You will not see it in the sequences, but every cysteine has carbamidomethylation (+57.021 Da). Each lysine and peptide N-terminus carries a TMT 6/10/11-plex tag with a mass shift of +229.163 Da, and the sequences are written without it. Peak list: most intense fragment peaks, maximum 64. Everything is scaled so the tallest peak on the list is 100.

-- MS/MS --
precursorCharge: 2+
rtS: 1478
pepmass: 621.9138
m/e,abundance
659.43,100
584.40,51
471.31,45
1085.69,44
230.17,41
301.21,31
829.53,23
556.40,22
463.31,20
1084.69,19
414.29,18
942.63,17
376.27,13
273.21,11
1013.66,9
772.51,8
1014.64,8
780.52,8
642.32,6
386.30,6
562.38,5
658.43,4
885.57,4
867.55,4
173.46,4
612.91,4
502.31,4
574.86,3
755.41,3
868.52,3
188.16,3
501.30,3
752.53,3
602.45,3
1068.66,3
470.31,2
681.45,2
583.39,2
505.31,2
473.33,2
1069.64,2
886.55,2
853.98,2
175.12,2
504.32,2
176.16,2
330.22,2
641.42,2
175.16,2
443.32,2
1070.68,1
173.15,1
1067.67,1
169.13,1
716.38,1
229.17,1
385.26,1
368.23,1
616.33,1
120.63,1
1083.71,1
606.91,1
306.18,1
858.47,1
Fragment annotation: 376.27: y1; 463.31: y2; 562.38: y3; 659.43: y4; 330.22: y4++; 772.51: y5; 829.53: y6; 942.63: y7; 301.21: b1; 414.29: b2; 471.31: b3; 584.40: b4; 681.45: b5; 780.52: b6; 867.55: b7; 641.42: y4-H2O; 273.21: a1; 386.30: a2; 443.32: a3; 556.40: a4; 612.91: precursor-H2O++; 230.17: intact tag
Sequences that fit:
- ALGLPVSK (99%)
Precursor error: +1.4 ppm; Share of listed intensity explained: 73%; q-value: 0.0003

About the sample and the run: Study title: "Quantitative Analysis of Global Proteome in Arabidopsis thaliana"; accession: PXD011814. This sample is of Arabidopsis thaliana origin. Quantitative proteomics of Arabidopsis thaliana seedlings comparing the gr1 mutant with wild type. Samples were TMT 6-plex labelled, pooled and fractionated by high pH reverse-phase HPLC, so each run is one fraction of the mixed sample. Digestion was done with trypsin. Spectra were acquired by HCD fragmentation; the instrument was Q Exactive.